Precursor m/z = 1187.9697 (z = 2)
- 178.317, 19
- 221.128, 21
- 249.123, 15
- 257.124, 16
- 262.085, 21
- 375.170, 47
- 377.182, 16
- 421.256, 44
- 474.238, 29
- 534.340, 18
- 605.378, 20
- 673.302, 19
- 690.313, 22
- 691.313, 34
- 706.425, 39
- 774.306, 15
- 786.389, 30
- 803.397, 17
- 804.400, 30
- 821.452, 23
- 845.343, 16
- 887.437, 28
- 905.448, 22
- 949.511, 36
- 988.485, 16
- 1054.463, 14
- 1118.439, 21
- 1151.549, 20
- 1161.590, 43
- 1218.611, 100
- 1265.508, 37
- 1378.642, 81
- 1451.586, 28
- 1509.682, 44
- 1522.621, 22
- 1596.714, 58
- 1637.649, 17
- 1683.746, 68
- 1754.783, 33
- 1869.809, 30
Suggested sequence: AN[+0.9840]GTYHEAGSEFWADGTC[+57.0215]SQW
Conf.: favoured, 80%
Alternative assignments: something unlisted - outside chance, 20%
Precursor neutral mass: 2373.925 Da
Fragment ions: 774.31 is b7, 845.34 is b8, 1118.44 is b11, 1265.51 is b12, 1451.59 is b13, 1522.62 is b14, 1637.65 is b15

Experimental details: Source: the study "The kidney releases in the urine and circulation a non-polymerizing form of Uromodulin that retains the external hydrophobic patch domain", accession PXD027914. Source organism: Homo sapiens. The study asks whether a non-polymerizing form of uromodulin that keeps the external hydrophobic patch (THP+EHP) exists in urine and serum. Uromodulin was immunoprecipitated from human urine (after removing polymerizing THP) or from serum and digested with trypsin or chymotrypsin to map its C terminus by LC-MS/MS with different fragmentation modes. Sample details: method: Orbitrap Fusion Lumos, chymotrypsin digest, EThcD. Protease: chymotrypsin. Fragmentation mode: HCD.